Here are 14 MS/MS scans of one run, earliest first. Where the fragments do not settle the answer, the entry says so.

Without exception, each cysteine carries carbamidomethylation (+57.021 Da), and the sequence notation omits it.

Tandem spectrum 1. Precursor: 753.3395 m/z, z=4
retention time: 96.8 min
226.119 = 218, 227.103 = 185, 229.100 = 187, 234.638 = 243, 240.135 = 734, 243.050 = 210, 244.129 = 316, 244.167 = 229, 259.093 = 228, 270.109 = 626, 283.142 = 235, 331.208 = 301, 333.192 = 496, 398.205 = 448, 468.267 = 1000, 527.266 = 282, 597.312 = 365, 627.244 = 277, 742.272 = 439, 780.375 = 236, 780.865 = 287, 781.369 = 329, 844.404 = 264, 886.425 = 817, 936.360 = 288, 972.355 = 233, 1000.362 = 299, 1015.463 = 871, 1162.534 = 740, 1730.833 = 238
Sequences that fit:
1) PPPPMGEDDEEEKPGDKFEGTMEHGVR - high
Modified residues: none
Elemental formula: C127H192N34O47S2
Share of listed intensity explained: 62%
Species: Chlamydomonas reinhardtii
Peak identities:
* 468.267 = y(4)
* 1015.463 = y(9)
* 886.425 = y(8)
* 1162.534 = y(10)
* 270.109 = int. PGD
* 398.205 = int. KPGD
* 597.312 = y(5)
* 244.129 = int. DK
* 331.208 = y(3)
* 936.360 = b(9)
* 627.244 = int. PPMGED
* 844.404 = y(15)++
* 234.638 = y(4)++
* 780.375 = y(14)++
* 259.093 = int. EE
* 229.100 = int. PM

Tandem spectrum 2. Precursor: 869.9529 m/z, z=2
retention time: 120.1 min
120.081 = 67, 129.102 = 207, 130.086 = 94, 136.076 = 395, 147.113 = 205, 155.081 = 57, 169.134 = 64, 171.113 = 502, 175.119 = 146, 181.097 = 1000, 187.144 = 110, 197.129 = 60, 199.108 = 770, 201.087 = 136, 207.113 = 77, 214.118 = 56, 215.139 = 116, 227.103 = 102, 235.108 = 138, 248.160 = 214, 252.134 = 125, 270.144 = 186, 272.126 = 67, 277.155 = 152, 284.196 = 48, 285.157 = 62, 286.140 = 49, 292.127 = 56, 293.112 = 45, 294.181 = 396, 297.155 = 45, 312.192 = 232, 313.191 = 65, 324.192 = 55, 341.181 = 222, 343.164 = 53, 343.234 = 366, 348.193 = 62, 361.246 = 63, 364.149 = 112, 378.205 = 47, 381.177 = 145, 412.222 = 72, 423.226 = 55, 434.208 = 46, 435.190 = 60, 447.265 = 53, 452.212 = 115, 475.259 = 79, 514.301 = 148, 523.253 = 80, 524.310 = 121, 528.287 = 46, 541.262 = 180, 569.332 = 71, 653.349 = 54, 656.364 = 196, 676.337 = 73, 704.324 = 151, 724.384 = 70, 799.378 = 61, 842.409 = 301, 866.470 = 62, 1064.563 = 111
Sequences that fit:
1) PTIYAEPTAAAEYITK - very high
Modified residues: none
Elemental formula: C80H123N17O26
Share of listed intensity explained: 77%
Species: Chlamydomonas reinhardtii
Peak identities:
* 181.097 = b(2)-H2O
* 199.108 = b(2)
* 171.113 = a(2)
* 294.181 = b(3)-H2O
* 136.076 = imm(Y)
* 343.234 = y(3)-H2O
* 312.192 = b(3)
* 341.181 = int. PTAA
* 248.160 = y(2)
* 129.102 = y(1)-H2O
* 147.113 = y(1)
* 270.144 = int. PTA
* 541.262 = int. PTAAAE
* 277.155 = int. IY
* 235.108 = int. YA
* 201.087 = int. AE
* 252.134 = int. PTA-H2O
* 524.310 = y(4)
* 215.139 = int. TI
* 364.149 = int. YAE
* 1064.563 = y(10)
* 187.144 = int. TI-CO
* 227.103 = int. EP
* 130.086 = y(1)-NH3
* 475.259 = b(4)
* 207.113 = int. YA-CO
* 412.222 = int. PTAAA
* 724.384 = y(6)
* 272.126 = int. AAE
* 361.246 = y(3)
* 866.470 = y(8)
* 348.193 = int. IYA
* 435.190 = int. AAEY
* 197.129 = int. TI-H2O
* 214.118 = int. AAA
* 653.349 = y(5)
* 343.164 = int. AAAE
* 284.196 = a(3)
* 378.205 = int. TIY
* 528.287 = b(5)-H2O
* 293.112 = int. EY

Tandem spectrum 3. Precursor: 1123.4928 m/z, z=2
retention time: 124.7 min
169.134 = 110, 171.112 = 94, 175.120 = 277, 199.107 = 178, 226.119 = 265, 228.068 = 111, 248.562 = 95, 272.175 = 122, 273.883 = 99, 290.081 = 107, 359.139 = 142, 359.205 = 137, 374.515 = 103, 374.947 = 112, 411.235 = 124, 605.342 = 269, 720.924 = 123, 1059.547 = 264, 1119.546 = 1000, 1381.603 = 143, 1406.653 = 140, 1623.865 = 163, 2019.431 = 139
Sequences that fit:
1) VPTCEN(+0.98)YFDPGASSDVFPSR - low
2) VPTCENYFDPGASSDVFPSR isolated at M+1 - very low
A deamidated peptide is hard to tell from a heavier isotope of the unmodified one.
Peak identities under the best match:
* 1119.546 = y(11)
* 175.120 = y(1)
* 605.342 = y(5)
* 226.119 = int. PGA
* 199.107 = int. PT
* 359.139 = int. PTC
* 359.205 = y(3)
* 169.134 = a(2)
* 290.081 = int. CE
* 171.112 = int. PT-CO

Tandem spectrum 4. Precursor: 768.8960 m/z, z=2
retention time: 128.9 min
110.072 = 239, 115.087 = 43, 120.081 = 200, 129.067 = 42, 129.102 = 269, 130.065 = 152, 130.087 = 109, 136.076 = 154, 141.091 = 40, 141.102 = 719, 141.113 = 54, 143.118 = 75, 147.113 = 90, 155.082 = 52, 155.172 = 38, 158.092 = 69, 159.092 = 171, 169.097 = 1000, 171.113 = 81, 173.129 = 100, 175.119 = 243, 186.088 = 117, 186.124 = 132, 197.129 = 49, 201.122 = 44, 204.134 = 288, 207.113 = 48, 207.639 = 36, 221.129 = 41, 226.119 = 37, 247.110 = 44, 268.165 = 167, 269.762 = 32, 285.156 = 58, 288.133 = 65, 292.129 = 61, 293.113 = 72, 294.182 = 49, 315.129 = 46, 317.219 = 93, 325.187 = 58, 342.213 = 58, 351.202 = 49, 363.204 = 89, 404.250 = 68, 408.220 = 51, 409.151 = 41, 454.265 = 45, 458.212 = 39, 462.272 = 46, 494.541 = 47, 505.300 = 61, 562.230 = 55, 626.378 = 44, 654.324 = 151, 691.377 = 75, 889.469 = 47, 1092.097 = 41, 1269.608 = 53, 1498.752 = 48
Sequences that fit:
1) PAVGQYETWTSIGK - very high
Modified residues: none
Elemental formula: C70H105N17O22
Share of listed intensity explained: 65%
Species: Chlamydomonas reinhardtii
Peak identities:
* 169.097 = b(2)
* 141.102 = a(2)
* 204.134 = y(2)
* 129.102 = y(1)-H2O
* 159.092 = imm(W)
* 268.165 = b(3)
* 136.076 = imm(Y)
* 186.124 = y(2)-H2O
* 186.088 = int. GQ
* 130.087 = y(1)-NH3
* 173.129 = int. SI-CO
* 317.219 = y(3)
* 147.113 = y(1)
* 171.113 = int. AV
* 143.118 = int. AV-CO
* 691.377 = y(6)
* 293.113 = int. YE
* 158.092 = int. GQ-CO
* 404.250 = y(4)
* 288.133 = int. TW
* 505.300 = y(5)
* 292.129 = int. QY
* 325.187 = b(4)
* 285.156 = int. VGQ
* 1269.608 = y(11)
* 201.122 = int. SI

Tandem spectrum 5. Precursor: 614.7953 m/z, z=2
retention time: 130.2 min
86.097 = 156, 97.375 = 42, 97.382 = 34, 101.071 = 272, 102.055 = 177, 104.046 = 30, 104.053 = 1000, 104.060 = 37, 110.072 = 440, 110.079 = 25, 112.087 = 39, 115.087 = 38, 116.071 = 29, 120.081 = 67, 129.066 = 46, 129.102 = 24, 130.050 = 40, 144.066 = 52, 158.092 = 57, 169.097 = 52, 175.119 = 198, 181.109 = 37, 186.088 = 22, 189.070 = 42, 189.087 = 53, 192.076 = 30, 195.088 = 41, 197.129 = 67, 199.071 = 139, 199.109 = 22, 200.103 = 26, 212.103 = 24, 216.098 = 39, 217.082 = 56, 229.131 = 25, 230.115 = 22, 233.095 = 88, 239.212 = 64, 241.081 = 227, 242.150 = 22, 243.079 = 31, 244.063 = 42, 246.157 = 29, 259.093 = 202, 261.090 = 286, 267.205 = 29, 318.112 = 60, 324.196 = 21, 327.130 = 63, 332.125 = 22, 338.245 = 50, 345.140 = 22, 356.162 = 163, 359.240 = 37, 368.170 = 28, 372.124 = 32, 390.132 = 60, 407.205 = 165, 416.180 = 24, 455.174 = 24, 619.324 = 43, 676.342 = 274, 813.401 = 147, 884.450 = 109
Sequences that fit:
1) DTQAHGMELAR - very high
Modified residues: none
Elemental formula: C49H81N17O18S
Share of listed intensity explained: 71%
Peak identities:
* 104.053 = imm(M)
* 110.072 = imm(H)
* 261.090 = int. ME
* 676.342 = y(6)
* 101.071 = imm(Q)
* 175.119 = y(1)
* 102.055 = imm(E)
* 407.205 = y(7)++
* 86.097 = imm(L/I)
* 813.401 = y(7)
* 199.071 = b(2)-H2O
* 884.450 = y(8)
* 233.095 = int. ME-CO
* 327.130 = b(3)-H2O
* 318.112 = int. GME
* 158.092 = y(1)-NH3
* 217.082 = b(2)
* 189.087 = a(2)
* 619.324 = y(5)
* 189.070 = int. GM
* 195.088 = int. HG
* 112.087 = imm(R-NH3)
* 359.240 = y(3)
* 243.079 = int. ME-H2O
* 246.157 = y(2)
* 200.103 = int. QA
* 229.131 = y(2)-NH3
* 416.180 = b(4)
* 212.103 = int. TQ-H2O
* 455.174 = int. HGME
* 345.140 = b(3)
* 230.115 = int. TQ

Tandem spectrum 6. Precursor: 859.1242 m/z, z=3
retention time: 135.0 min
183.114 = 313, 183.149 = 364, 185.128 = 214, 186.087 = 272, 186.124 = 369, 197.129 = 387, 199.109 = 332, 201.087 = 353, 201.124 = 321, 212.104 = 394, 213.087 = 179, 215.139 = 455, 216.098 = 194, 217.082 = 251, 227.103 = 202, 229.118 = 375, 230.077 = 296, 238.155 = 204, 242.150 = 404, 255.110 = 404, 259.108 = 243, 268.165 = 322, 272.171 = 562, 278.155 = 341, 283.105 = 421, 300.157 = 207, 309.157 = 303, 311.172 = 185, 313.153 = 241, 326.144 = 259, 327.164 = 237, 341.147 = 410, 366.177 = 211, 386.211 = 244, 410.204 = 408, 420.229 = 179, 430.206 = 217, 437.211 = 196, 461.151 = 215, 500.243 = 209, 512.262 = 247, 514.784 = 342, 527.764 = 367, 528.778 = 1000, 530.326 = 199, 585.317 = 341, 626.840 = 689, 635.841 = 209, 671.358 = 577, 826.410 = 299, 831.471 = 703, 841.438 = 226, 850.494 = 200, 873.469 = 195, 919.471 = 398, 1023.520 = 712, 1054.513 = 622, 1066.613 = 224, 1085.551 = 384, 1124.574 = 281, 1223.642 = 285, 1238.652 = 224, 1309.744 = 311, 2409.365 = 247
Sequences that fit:
1) ASRDPALDLDLALVTPEKGPEGPGR isolated at M+1 - high
Modified residues: none
Elemental formula: C111H184N32O38
Share of listed intensity explained: 17%
Species: Chlamydomonas reinhardtii
Peak identities:
* 1023.520 = y(10)
* 1054.513 = b(10)
* 527.764 = b(10)++
* 826.410 = b(8)
* 1223.642 = y(12)
* 1124.574 = y(11)
* 512.262 = y(10)++
* 386.211 = y(4)
* 1238.652 = b(12)
* 430.206 = b(4)

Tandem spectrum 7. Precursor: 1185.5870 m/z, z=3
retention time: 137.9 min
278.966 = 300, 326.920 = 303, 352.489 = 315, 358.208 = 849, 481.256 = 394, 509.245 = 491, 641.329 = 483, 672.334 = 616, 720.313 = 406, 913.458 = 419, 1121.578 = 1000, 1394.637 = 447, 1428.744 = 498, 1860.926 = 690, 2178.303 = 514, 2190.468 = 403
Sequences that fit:
1) RITDADIQSSVLEIM(+15.99)GQNVSTTYITCPADPNK isolated at M+1 - low
Peak identities:
* 358.208 = y(3)
* 672.334 = b(6)
* 1428.744 = b(13)
* 641.329 = y(6)

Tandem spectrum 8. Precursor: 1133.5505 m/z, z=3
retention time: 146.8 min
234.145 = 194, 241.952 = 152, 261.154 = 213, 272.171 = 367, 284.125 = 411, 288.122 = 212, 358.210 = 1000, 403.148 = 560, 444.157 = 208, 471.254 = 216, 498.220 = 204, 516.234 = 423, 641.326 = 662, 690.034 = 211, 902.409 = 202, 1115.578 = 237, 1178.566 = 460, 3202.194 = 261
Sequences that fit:
1) ITDADIQSSVLEIM(+15.99)GQNVSTTYITCPADPNK isolated at M+1 - low
2) ITDADIQSSVLEIM(+15.99)GQN(+0.98)VSTTYITCPADPNK - very low
A deamidated peptide is hard to tell from a heavier isotope of the unmodified one.
Peak identities under the best match:
* 358.210 = y(3)
* 641.326 = y(6)
* 403.148 = int. TDAD
* 1178.566 = y(10)
* 516.234 = b(5)
* 284.125 = int. PAD
* 261.154 = y(2)
* 288.122 = int. TDA
* 444.157 = int. CPAD
* 498.220 = b(5)-H2O
* 902.409 = y(8)

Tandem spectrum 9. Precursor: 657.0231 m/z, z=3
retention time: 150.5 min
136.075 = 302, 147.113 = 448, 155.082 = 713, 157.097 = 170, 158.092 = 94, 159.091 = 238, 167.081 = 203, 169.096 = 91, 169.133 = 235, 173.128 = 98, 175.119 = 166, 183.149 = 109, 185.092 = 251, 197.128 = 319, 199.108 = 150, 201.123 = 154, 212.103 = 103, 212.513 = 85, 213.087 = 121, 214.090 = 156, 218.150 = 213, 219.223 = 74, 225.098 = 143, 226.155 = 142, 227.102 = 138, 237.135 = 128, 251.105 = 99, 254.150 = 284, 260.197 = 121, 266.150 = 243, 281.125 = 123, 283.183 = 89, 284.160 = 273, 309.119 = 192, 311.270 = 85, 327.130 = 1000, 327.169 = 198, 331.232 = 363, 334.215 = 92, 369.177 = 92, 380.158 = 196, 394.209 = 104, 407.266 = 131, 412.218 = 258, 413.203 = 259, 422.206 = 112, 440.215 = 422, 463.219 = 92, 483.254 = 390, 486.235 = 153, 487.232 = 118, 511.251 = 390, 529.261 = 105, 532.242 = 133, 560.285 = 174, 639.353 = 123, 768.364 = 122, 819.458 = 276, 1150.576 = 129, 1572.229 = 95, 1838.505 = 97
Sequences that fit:
1) PGVYDVHSPVVPSVEFIK - high
Modified residues: none
Elemental formula: C93H141N21O26
Share of listed intensity explained: 29%
Peak identities:
* 155.082 = b(2)
* 147.113 = y(1)
* 136.075 = imm(Y)
* 254.150 = b(3)
* 819.458 = y(7)
* 284.160 = int. SPV
* 413.203 = int. PSVE
* 266.150 = int. SPV-H2O
* 226.155 = a(3)
* 532.242 = b(5)
* 407.266 = y(3)
* 768.364 = b(7)
* 260.197 = y(2)
* 463.219 = int. SVEF

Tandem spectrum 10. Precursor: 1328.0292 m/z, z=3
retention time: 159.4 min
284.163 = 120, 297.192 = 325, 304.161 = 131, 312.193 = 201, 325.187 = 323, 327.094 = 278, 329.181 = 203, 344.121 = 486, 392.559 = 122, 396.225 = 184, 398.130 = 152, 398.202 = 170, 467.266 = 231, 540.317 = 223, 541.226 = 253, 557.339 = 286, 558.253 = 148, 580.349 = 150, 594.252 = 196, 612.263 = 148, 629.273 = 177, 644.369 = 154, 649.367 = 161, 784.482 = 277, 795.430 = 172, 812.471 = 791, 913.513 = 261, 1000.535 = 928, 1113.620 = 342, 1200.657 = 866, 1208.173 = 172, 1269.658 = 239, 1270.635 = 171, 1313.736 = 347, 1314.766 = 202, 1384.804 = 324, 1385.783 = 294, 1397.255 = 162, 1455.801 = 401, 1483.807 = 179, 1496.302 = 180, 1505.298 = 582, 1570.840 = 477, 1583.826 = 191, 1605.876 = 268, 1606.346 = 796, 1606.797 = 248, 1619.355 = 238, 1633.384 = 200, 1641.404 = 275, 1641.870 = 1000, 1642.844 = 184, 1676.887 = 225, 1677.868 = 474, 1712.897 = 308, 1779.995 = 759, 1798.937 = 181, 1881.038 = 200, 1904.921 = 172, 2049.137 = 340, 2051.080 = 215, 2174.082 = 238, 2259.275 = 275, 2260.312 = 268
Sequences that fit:
1) TLNNDAAAAMSQ(+0.98)YNTRPLPATPGGIAALSISTPASPLTAR - moderate
2) TLNNDAAAAMSQYN(+0.98)TRPLPATPGGIAALSISTPASPLTAR - very low
The site of the modification is ambiguous.
Species: Chlamydomonas reinhardtii
Peak identities under the best match:
* 1641.870 = y(33)++
* 1000.535 = y(10)
* 1200.657 = y(12)
* 1606.346 = y(32)++
* 812.471 = y(8)
* 1779.995 = y(19)
* 1505.298 = y(30)++
* 344.121 = int. NND
* 1570.840 = y(31)++
* 1455.801 = y(15)
* 1313.736 = y(13)
* 1113.620 = y(11)
* 2049.137 = y(22)
* 1384.804 = y(14)
* 325.187 = int. PGGI
* 1712.897 = y(35)++
* 557.339 = y(5)
* 2259.275 = y(24)
* 913.513 = y(9)
* 541.226 = b(5)-NH3
* 540.317 = y(5)-NH3
* 329.181 = b(3)
* 312.193 = int. PLT
* 1881.038 = y(20)
* 396.225 = int. PGGIA
* 1496.302 = y(30)-H2O++
* 795.430 = y(8)-NH3
* 1208.173 = y(25)++
* 1397.255 = y(28)++
* 644.369 = y(6)
* 558.253 = b(5)
* 612.263 = b(6)-NH3

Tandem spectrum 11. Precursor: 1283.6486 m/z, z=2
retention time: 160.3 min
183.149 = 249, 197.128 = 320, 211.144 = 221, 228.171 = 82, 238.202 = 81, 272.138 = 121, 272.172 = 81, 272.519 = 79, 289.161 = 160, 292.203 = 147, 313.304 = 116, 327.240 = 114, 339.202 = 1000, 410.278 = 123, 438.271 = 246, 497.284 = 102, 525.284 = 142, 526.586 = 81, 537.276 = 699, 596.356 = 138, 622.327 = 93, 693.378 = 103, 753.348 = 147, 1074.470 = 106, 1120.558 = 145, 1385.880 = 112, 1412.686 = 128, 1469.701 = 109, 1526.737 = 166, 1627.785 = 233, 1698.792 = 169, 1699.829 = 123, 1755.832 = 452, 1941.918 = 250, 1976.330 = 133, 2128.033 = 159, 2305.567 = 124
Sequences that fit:
1) VPLQWSVGATGGPLQSAYTDTFGGR isolated at M+1 - very high
Modified residues: none
Elemental formula: C115H173N31O36
Share of listed intensity explained: 77%
Species: Chlamydomonas reinhardtii
Peak identities:
* 339.202 = int. PLQ
* 537.276 = y(5)
* 1755.832 = y(18)
* 197.128 = b(2)
* 1941.918 = y(20)
* 183.149 = int. PL-CO
* 438.271 = b(4)
* 1627.785 = y(16)
* 211.144 = int. PL
* 1698.792 = y(17)
* 1526.737 = y(15)
* 289.161 = y(3)
* 2128.033 = y(21)
* 292.203 = b(3)-H2O
* 753.348 = y(7)
* 525.284 = int. PLQW
* 1412.686 = y(13)
* 410.278 = a(4)
* 272.138 = y(3)-NH3
* 1469.701 = y(14)
* 1074.470 = y(10)
* 693.378 = b(6)-H2O

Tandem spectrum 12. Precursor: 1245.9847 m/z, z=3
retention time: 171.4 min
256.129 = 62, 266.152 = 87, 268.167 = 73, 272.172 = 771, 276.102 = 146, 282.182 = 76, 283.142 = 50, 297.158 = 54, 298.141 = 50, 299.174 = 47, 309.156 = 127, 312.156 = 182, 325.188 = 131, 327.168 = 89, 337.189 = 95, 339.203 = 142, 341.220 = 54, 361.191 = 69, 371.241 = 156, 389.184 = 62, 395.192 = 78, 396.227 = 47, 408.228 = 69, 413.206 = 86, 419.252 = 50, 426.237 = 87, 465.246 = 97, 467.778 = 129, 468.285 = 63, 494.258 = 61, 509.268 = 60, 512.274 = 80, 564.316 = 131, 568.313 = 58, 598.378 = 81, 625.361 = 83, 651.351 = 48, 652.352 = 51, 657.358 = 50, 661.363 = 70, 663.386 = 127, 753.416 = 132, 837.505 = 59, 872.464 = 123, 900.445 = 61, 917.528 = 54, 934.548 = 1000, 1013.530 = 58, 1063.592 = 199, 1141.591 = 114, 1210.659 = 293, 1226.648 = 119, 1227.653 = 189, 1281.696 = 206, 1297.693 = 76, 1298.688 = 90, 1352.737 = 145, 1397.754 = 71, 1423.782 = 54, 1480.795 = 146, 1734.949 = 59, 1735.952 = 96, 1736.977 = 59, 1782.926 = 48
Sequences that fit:
1) SMGLPVDTVLQPQTVTAAAASSQGAAAFEPPAAGAVVPR isolated at M+2 - moderate
2) SMGLPVDTVLQPQ(+0.98)TVTAAAASSQGAAAFEPPAAGAVVPR isolated at M+1 - very low
A deamidated peptide is hard to tell from a heavier isotope of the unmodified one.
Species: Chlamydomonas reinhardtii
Peak identities under the best match:
* 934.548 = y(10)
* 272.172 = y(2)
* 1210.659 = y(12)
* 1281.696 = y(13)
* 1063.592 = y(11)
* 312.156 = int. PVD
* 371.241 = y(3)
* 276.102 = b(3)
* 1480.795 = y(16)
* 1352.737 = y(14)
* 339.203 = int. LQP
* 467.778 = y(10)++
* 309.156 = int. PQT-H2O
* 1141.591 = b(11)
* 465.246 = int. PPAAGA
* 337.189 = int. PPAA
* 327.168 = int. PQT
* 266.152 = int. PPA
* 426.237 = int. PQTV
* 413.206 = int. PVDT
* 625.361 = int. PVDTVL
* 512.274 = int. PVDTV
* 395.192 = int. EPPA
* 268.167 = int. GLP
* 361.191 = a(4)
* 389.184 = b(4)
* 900.445 = b(9)
* 837.505 = y(9)
* 1013.530 = b(10)
* 297.158 = int. PAAG
* 1423.782 = y(15)
* 341.220 = int. VLQ
* 917.528 = y(10)-NH3
* 419.252 = y(9)++
* 1782.926 = y(19)
* 299.174 = int. AGAV

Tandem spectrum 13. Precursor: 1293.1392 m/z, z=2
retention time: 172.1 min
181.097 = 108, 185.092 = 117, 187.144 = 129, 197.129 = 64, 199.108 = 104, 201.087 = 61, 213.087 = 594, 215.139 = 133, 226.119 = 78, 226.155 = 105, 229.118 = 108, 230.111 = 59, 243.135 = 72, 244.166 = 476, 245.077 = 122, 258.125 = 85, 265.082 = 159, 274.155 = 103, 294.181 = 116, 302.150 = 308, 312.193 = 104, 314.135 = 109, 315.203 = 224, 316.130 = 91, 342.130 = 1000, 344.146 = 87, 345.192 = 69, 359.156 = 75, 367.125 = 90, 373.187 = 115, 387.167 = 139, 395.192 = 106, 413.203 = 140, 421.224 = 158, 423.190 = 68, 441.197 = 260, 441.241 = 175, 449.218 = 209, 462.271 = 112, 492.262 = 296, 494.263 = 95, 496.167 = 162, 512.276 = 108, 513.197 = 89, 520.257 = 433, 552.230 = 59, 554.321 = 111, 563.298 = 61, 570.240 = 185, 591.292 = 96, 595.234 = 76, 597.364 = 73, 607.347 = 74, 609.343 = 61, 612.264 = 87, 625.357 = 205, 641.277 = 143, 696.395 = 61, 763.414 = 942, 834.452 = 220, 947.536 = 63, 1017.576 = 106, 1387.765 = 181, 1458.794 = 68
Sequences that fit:
1) GNPDEVEAWEAPTLELAPGFFAPK - high
Modified residues: none
Elemental formula: C120H173N27O37
Share of listed intensity explained: 61%
Peak identities:
* 342.130 = int. PDE
* 763.414 = y(7)
* 244.166 = y(2)
* 520.257 = int. PGFFA
* 302.150 = int. PGF
* 441.197 = int. PDEV
* 315.203 = y(3)
* 834.452 = y(8)
* 449.218 = int. PGFF
* 625.357 = int. PTLELA
* 570.240 = int. PDEVE
* 1387.765 = y(13)
* 496.167 = b(5)-NH3
* 641.277 = int. PDEVEA
* 387.167 = int. EAW
* 294.181 = int. PTL-H2O
* 373.187 = int. APGF
* 462.271 = y(4)
* 554.321 = int. PTLEL
* 226.155 = y(2)-H2O
* 312.193 = int. PTL
* 367.125 = b(4)-NH3
* 513.197 = b(5)
* 344.146 = int. DEV
* 612.264 = b(6)
* 226.119 = int. APG
* 595.234 = b(6)-NH3
* 1458.794 = y(14)
* 947.536 = y(9)
* 609.343 = y(5)

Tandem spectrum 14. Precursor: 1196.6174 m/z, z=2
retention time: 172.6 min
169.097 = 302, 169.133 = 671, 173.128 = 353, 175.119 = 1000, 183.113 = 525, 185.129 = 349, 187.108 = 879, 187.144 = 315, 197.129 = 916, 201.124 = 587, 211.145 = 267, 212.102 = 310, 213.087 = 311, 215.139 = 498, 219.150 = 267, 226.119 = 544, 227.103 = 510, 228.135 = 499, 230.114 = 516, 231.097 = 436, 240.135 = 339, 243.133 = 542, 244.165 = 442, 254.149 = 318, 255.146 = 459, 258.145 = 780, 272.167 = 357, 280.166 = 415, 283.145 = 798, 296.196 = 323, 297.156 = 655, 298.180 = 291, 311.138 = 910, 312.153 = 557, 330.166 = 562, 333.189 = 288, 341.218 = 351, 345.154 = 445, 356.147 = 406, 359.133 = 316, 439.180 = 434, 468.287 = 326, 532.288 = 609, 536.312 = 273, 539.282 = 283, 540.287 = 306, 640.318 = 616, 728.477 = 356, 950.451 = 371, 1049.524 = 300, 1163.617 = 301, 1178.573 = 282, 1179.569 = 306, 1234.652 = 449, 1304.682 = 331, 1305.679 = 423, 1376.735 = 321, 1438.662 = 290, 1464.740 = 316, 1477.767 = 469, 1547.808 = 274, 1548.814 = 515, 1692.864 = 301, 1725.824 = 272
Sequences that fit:
1) TELEEQLATAAALVATSAASEGTR isolated at M+2 - high
Modified residues: none
Elemental formula: C99H168N28O40
Share of listed intensity explained: 15%
Species: Chlamydomonas reinhardtii
Peak identities:
* 175.119 = y(1)
* 1548.814 = y(17) 13C
* 231.097 = b(2)
* 1305.679 = y(14) 13C
* 950.451 = y(10)
* 1304.682 = y(14)
* 213.087 = b(2)-H2O
* 1049.524 = y(11)
* 333.189 = y(3)
* 1547.808 = y(17)

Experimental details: Taxonomy: Chlamydomonas reinhardtii. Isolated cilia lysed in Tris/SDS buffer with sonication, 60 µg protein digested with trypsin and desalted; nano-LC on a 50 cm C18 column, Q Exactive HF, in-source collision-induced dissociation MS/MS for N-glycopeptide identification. Experimental condition: strain: M32; genotype: wild type; material: isolated cilia. The proteins underwent trypsin digestion. Mass spectrometer: Q Exactive HF. Fragmentation method: HCD.